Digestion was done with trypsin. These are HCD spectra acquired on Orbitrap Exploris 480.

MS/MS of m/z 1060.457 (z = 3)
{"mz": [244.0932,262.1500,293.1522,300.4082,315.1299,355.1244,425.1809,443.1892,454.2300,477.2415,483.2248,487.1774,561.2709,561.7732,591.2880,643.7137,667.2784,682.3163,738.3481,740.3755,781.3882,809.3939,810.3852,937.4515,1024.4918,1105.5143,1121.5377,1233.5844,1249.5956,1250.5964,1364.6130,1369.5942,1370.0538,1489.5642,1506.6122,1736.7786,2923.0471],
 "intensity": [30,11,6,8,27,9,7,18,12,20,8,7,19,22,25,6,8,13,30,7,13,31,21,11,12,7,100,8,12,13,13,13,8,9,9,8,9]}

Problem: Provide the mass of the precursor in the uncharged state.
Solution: From (m/z − 1.00728) × 3 we get 3178.349 Da.

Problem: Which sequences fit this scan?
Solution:
  GGEAQPAAVDM[Oxidation]SAQDQDQDQPSQAFNSQSR (very strong)

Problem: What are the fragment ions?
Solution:
262.1500 → y2 +SR
477.2415 → y4 +SQ
591.2880 → y5 +N
738.3481 → y6 +F
809.3939 → y7 +A
937.4515 → y8 +Q
1024.4918 → y9 +S
1121.5377 → y10 +P
561.2709 → y10^2+
1249.5956 → y11 +Q
1364.6130 → y12 +D
244.0932 → b3 +GGE
315.1299 → b4 +A
443.1892 → b5 +Q
682.3163 → b8 +PAA
781.3882 → b9 +V
425.1809 → b5-H2O
454.2300 → internal PAAVD
487.1774 → internal QDQD
561.7732 → y10^2+ iso1
1250.5964 → y11 iso1

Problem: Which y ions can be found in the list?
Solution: y2, y4, y5, y6, y7, y8, y9, y10, y11 and y12.

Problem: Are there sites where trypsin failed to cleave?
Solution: There are none.

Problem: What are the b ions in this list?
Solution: b3, b4, b5, b8 and b9.

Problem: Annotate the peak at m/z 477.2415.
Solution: m/z 477.2415 represents y4, namely the last 4 residues (SQSR), charge 1+.